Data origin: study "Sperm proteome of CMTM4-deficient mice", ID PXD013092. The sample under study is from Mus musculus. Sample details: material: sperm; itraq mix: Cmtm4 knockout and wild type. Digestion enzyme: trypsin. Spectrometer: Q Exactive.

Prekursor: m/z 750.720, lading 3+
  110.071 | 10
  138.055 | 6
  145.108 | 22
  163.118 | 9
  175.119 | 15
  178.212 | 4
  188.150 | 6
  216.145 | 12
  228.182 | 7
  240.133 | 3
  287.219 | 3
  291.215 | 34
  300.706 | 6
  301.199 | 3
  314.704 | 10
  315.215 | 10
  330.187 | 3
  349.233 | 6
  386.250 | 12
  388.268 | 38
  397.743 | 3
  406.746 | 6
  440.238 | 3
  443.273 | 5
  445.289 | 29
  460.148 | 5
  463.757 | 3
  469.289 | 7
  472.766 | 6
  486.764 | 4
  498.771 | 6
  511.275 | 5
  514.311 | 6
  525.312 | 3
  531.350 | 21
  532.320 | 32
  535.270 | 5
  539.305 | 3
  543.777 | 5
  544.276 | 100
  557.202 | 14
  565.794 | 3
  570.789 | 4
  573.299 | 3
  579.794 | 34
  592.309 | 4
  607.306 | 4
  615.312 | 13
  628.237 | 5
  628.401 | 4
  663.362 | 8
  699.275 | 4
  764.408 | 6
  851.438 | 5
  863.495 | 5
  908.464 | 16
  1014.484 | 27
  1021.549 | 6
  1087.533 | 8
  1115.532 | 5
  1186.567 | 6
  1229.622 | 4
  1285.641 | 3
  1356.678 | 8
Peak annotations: y1 291.215; y2 388.268; y3 445.289; y4 532.320; y5 663.362; y6 764.408; y7 851.438; y8 908.464; y9 1021.549; y9^2+ 511.275; b2 531.350; b3 628.401; b3^2+ 314.704; b5^2+ 406.746; b6^2+ 486.764; b7 1087.533; b7^2+ 544.276; b8^2+ 579.794; b9 1229.622; b9^2+ 615.312; y4-H2O 514.311; b5-H2O^2+ 397.743; b7-H2O^2+ 535.270; b8-H2O^2+ 570.789; int. PSC[+57.0215]D 460.148; int. PPSC[+57.0215]D 557.202; int. PPSC[+57.0215]DA 628.237; whole tag 145.108
Top candidate: [+144.1021]-K[+144.1021]NPPSC[+57.0215]DAALGSTMSGPK[+144.1021], probability 0.99
Mods: an iTRAQ 4-plex tag on the N-terminus, an iTRAQ 4-plex tag on K1, carbamidomethylation on C6 and an iTRAQ 4-plex tag on K18
Elemental formula: C86[13C]9H160N25[15N]3O30S2
Monoisotopic mass: 2249.1510 Da
Cleavages seen: 15 of 17
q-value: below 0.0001
Precursor neutral mass: 2249.138 Da
Order not fixed by the main ion series: K1-N2, P4-S5